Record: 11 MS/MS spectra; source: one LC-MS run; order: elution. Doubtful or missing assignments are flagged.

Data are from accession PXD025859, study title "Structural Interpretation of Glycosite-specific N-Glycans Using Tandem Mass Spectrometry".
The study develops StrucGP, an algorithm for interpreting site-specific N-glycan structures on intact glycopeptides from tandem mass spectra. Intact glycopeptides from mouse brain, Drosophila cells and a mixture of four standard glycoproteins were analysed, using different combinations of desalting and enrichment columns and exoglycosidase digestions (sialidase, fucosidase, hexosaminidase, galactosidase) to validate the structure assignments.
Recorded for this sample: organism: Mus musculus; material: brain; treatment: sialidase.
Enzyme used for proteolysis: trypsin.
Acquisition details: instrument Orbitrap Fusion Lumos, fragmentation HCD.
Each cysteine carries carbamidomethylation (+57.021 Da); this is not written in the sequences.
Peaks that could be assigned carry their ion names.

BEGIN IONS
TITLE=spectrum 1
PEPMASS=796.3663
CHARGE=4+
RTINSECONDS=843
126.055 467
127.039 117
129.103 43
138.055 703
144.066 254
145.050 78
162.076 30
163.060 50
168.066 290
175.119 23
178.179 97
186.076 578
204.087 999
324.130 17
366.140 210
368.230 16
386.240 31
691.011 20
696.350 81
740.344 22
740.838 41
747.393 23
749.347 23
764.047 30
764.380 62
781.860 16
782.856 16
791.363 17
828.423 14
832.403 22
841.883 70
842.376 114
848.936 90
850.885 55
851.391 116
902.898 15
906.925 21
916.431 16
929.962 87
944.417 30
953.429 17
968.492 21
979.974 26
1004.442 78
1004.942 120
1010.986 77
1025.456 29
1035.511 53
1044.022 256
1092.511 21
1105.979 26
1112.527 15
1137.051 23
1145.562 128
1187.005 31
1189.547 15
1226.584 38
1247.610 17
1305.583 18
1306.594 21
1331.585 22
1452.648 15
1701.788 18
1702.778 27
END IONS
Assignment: no confident match

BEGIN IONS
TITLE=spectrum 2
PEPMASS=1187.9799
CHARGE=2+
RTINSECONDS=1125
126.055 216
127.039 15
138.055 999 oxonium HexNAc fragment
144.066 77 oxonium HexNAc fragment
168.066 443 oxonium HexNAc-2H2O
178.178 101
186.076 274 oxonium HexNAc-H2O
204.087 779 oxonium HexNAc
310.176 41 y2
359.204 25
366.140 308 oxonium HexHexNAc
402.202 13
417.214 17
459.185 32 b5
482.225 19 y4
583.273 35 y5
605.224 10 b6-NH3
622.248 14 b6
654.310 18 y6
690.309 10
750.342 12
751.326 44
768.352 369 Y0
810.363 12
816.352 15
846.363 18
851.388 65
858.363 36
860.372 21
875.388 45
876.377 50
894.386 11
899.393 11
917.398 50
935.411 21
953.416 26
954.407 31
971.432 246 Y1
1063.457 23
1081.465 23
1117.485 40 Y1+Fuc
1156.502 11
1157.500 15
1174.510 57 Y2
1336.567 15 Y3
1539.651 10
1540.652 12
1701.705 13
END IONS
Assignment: N(+1606.59)ATGDYK
Assignment confidence: probable, 90%
Alternatives: none found

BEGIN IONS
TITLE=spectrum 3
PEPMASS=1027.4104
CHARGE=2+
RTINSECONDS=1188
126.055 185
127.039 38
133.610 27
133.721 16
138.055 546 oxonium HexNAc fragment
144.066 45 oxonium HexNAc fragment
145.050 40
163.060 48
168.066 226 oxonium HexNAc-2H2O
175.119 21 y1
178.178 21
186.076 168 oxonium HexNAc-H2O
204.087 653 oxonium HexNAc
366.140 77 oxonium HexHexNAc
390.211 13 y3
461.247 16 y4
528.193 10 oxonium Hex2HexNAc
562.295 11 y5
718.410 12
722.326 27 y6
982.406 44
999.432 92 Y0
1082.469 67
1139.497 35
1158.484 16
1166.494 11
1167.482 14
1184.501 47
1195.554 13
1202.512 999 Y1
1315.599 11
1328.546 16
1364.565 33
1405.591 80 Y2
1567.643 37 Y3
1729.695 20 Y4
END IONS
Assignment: YN(+1054.37)CTATNR
Assignment confidence: probable, 90%
Alternatives: none found

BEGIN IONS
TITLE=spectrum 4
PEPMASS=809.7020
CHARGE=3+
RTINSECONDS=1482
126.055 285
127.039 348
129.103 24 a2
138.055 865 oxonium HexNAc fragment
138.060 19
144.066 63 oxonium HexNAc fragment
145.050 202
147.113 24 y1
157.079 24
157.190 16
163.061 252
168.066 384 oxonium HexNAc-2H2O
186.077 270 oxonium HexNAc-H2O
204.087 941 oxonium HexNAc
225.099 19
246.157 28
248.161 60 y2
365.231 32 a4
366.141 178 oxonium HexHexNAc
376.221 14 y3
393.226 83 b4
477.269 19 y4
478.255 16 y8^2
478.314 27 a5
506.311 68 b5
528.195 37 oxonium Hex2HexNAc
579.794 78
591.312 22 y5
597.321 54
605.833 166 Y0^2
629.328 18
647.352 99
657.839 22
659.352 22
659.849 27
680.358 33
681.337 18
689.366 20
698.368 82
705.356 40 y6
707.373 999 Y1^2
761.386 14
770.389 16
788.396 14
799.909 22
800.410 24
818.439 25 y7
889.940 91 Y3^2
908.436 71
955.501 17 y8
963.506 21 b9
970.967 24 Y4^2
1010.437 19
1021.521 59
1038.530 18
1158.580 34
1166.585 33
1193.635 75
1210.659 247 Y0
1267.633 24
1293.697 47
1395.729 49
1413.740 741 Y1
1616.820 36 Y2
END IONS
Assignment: VGVHIN(+1216.42)NTQTK
Assignment confidence: probable, 90%
Alternatives: none found

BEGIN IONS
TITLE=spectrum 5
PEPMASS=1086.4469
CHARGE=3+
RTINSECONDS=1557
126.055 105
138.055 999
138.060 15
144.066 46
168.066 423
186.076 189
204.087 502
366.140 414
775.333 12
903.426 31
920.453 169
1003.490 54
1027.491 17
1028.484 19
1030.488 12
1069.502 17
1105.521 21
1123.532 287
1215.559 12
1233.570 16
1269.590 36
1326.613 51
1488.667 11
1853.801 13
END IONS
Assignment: not identified

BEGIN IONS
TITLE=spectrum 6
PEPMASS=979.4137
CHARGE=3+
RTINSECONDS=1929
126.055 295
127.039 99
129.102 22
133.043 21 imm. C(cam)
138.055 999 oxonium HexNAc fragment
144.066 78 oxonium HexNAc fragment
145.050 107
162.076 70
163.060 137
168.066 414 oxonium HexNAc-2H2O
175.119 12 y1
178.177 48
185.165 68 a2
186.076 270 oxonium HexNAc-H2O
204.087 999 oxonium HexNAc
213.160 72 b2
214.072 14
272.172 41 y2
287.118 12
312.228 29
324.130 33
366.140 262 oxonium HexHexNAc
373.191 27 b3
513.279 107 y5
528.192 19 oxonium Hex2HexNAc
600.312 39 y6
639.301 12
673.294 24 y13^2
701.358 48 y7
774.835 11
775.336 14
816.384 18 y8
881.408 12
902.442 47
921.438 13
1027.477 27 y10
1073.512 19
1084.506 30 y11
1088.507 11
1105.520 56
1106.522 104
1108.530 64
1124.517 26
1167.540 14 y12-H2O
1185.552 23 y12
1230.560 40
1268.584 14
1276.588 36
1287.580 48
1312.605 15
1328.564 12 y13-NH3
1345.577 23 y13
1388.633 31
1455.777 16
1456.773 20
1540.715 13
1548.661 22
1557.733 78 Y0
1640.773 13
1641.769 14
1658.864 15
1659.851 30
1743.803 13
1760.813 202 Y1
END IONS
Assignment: VICTGPN(+1378.48)DTSPGSPR
Assignment confidence: probable, 90%
Alternatives: none found

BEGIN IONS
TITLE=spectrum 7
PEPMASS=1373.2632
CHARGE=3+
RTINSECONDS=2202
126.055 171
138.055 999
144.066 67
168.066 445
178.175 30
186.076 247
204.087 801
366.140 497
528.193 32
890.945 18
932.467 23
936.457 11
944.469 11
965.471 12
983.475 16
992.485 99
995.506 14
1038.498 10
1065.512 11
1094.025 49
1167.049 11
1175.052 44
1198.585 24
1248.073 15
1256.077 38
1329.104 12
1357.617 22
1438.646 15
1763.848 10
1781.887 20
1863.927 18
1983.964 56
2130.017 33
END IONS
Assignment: no peptide assigned

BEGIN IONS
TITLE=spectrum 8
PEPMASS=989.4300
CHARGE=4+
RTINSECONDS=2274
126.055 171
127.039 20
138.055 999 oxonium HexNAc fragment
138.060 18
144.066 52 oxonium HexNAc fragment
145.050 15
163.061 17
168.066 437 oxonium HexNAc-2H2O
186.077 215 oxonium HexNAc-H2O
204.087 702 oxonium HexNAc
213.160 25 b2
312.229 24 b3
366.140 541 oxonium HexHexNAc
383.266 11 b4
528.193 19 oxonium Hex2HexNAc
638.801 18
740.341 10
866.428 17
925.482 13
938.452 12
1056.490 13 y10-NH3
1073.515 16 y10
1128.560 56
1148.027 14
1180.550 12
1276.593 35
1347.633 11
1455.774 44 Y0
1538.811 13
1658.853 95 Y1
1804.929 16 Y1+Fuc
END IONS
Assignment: VLVAPPSEEAN(+2498.90)TTK
Assignment confidence: probable, 90%
Alternatives: none found

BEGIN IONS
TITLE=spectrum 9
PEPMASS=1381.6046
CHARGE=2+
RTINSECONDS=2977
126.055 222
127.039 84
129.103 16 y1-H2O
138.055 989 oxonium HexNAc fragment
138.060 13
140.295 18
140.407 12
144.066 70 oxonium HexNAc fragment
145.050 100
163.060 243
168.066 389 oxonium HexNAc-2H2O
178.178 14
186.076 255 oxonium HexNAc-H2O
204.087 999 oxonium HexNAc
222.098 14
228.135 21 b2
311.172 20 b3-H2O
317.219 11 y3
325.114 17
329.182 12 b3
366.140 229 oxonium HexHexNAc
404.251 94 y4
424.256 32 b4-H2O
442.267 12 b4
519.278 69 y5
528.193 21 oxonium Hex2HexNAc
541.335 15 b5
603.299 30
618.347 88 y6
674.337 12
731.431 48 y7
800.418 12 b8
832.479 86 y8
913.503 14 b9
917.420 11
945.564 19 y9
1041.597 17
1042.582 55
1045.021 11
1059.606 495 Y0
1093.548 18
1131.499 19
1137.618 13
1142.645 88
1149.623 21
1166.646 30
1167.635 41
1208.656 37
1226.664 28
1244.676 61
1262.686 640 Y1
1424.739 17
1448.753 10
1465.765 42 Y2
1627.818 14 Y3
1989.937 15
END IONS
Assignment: N(+1702.58)LTIVDSGLK
Assignment confidence: probable, 90%
Alternatives: none found

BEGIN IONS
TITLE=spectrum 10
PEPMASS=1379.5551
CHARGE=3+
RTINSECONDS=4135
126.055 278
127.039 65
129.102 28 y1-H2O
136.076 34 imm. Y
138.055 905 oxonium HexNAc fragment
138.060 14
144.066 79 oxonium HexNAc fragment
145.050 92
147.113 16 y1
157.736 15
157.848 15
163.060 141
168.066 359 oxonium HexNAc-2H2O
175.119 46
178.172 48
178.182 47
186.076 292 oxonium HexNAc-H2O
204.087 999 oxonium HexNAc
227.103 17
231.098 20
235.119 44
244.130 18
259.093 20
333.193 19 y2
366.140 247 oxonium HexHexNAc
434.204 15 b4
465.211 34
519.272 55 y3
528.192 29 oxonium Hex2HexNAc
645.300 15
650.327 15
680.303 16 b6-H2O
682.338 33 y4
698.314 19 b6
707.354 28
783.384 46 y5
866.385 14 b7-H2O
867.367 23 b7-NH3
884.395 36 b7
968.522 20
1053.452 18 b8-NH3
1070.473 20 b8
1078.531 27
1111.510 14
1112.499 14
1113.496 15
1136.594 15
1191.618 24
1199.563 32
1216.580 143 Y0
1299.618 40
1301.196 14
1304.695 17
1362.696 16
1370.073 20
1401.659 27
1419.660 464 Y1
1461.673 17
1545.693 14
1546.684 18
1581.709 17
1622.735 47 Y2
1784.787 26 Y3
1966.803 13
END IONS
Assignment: GYNVTYWWK carrying about 2920 Da of N-glycan of unsettled composition
Assignment confidence: probable, 90%
Alternatives: none found

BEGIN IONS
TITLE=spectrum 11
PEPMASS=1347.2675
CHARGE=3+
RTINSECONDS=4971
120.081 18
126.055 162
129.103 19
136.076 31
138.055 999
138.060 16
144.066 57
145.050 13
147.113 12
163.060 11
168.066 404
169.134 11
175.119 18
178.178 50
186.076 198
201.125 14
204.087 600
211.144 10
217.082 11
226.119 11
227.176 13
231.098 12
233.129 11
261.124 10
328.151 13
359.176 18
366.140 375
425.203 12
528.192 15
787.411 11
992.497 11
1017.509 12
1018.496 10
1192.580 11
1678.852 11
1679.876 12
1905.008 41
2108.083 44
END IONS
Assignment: no reliable match